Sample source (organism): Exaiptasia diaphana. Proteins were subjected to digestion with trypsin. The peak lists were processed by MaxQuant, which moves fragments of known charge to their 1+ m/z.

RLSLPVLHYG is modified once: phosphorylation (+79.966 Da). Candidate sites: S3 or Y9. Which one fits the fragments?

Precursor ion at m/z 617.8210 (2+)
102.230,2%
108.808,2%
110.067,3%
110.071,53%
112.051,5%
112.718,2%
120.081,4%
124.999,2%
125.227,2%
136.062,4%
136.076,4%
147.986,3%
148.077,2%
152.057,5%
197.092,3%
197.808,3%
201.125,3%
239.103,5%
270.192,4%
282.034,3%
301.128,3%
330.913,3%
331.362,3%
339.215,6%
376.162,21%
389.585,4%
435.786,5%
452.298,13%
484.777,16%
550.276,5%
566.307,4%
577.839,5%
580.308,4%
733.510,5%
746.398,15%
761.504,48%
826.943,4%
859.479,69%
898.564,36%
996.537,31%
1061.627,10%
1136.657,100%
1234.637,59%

S3 accounts for y3 at 376.162, b7 at 859.479 and b8 at 996.537, which Y9 cannot do. The site of modification is S3; the peptide is RLS(+79.97)LPVLHYG.

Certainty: 99%
Assignments: 859.479: b7, 1234.637: p, 110.071: Imm-H, 761.504: b7-H3PO4, 898.564: b8-H3PO4, 996.537: b8, 376.162: y3, 746.398: b6, 452.298: b4-H3PO4, 1061.627: b9-H3PO4, 339.215: b3-H3PO4, 239.103: y2, 550.276: b4, 270.192: b2, 136.076: Imm-Y, 580.308: b9^2, 301.128: HY internal